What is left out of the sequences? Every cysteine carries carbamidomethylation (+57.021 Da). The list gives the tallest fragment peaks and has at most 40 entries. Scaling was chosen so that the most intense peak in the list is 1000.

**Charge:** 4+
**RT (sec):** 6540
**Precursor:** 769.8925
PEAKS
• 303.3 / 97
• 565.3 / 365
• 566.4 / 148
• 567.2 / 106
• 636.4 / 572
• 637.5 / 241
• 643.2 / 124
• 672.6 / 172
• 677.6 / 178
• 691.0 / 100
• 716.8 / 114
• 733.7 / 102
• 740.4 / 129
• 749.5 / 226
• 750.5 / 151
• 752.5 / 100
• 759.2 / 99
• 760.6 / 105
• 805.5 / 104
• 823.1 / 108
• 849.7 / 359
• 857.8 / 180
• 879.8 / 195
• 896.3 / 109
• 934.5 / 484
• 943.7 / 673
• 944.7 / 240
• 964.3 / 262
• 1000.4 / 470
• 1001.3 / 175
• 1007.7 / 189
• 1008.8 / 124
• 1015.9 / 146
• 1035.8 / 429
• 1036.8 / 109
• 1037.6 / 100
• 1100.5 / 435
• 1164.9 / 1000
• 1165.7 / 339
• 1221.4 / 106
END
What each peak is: 303.3 [y2], 565.3 [y4], 636.4 [y5], 749.5 [y6], 1007.7 [y8], 716.8 [y12^2], 849.7 [y14^2], 964.3 [y16^2], 643.2 [y16^3], 805.5 [y20^3], 857.8 [y21^3], 760.6 [b6], 759.2 [b12^2], 823.1 [b13^2], 879.8 [b14^2], 943.7 [b15^2], 1000.4 [b16^2], 1035.8 [b17^2], 1100.5 [b18^2], 1164.9 [b19^2], 1221.4 [b20^2], 934.5 [y23^3 or b15-H2O^2], 566.4 [y4 isotope], 637.5 [y5 isotope], 1008.8 [y8 isotope]
Sequence: YIDDRPYNITQHQLQLAEEIAFDRK
Confidence: 99%
Mass error: -0.2 ppm
Explained intensity: 76%
Backbone bonds with an ion: 16 of 24
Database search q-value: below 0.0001
Protein: Purine nucleoside phosphorylase SAV1187 (SAV1187, Q99US8)
Species: Staphylococcus aureus
Measured neutral mass: 3075.541 Da
Order taken from the database: Y1-D4, Y7-I9, T10-Q11, F22-D23, R24-K25

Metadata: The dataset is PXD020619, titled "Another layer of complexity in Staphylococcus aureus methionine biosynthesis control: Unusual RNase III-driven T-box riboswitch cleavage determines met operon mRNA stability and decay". Sample origin: Staphylococcus aureus subsp. aureus str. Newman. Conditions of this sample: strain: Newman; material: cells; medium: chemically defined medium without methionine; treatment: methionine addition after methionine deprivation; dose: 10 mM methionine; time: 60 min after methionine addition; method: Orbitrap Elite, label-free. The protein sample was treated with trypsin for digestion. Ion dissociation was performed by CID. Fragment m/z values are accurate only to about 0.5.